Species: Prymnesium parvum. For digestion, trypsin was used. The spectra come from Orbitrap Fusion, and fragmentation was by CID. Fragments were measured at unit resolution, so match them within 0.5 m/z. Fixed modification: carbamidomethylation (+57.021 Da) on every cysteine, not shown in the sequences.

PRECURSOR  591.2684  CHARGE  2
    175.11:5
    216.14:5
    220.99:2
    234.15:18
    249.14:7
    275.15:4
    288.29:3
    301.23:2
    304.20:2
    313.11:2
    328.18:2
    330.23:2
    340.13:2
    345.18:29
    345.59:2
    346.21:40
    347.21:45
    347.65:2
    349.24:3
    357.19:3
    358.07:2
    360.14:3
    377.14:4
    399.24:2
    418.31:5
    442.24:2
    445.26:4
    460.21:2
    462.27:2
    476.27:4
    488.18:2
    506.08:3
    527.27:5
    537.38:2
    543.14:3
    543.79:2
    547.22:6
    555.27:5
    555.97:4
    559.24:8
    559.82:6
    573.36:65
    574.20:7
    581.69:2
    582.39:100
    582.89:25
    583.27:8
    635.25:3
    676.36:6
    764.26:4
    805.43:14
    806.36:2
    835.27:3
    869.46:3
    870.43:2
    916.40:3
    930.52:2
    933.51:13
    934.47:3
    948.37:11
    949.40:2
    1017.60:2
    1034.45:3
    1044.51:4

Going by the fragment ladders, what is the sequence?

With a charge of 2+, the precursor at m/z 591.2684 amounts to 1180.522 Da as a neutral molecule.

We read the y series from the C-terminus, starting from water plus a proton (19.018):
y2 234.15: +215.13 = a gap that may be K/Q + S, or N + T (this step gives no order)
y3 347.21: +113.06 = L/I
y4 418.31: +71.10 = A
y5 547.22: +128.91 = E
y6 676.36: +129.14 = E
y7 805.43: +129.07 = E
y8 933.51: +128.08 = K/Q
y9 1034.45: +100.94 = T
The last y ion falls 147.08 short of MH+, which corresponds to perhaps F, or M(+15.99)

Starting from a proton (1.007), the b series reads from the N-terminus:
b2 249.14: +248.13 = a gap that may be F + T, or M(+15.99) + T (this step gives no order)
b3 377.14: +128.00 = K/Q
b5 635.25: +258.11 = perhaps E + E
b6 764.26: +129.01 = E
b7 835.27: +71.01 = A
b8 948.37: +113.10 = L/I
Remainder from the last b ion to MH+ minus water: 215.15 = a gap that may be K/Q + S, or N + T (this step gives no order)

So far the sequence reads (147.08 Da)T(K/Q)EEEAL(215.13 Da), with masses in place of the unread parts. Any L could be I.

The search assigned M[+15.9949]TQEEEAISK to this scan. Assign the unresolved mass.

M[+15.9949] accounts for the 147.08 gap (calc. 147.035).
SK accounts for the 215.13 gap (calc. 215.127).
Whole peptide: calculated 1180.528 Da, measured 1180.522.

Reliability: very high
Ions assigned: 234.15 -> y2 | 347.21 -> y3 | 418.31 -> y4 | 547.22 -> y5 | 676.36 -> y6 | 805.43 -> y7 | 933.51 -> y8 | 1034.45 -> y9 | 249.14 -> b2 | 377.14 -> b3 | 635.25 -> b5 | 764.26 -> b6 | 835.27 -> b7 | 948.37 -> b8 | 216.14 -> y2-H2O | 330.23 -> y3-NH3 | 916.40 -> y8-NH3 | 360.14 -> b3-NH3 | 488.18 -> b4-H2O | 349.24 -> a3 | 582.39 -> parent-H2O 2+ | 806.36 -> y7 13C | 934.47 -> y8 13C | 949.40 -> b8 13C